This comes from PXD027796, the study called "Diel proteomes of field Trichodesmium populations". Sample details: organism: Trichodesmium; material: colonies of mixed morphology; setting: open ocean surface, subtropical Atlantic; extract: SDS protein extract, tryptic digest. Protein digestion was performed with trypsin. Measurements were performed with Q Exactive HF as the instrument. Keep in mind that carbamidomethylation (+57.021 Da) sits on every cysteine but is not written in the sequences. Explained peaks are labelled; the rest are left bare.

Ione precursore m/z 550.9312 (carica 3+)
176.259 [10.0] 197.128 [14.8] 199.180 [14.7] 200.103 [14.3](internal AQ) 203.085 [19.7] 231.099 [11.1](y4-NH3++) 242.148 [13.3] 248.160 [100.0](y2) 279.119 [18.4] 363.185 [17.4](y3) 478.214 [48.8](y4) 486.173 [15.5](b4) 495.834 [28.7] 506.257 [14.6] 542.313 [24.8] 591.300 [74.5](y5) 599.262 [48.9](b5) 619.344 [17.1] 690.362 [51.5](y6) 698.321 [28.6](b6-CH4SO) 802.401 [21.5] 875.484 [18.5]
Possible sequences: {"SNM(ox)HIYAQVIDDTK": "99%"}
Modifications: oxidation on M3
Formula: C70H111N19O25S
Calculated mass: 1649.7719 Da
Bond coverage: 7 of 13
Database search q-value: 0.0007
Neutral mass: 1649.772 Da
Order not shown by the fragments: S1-H4, Y6-Q8, T13-K14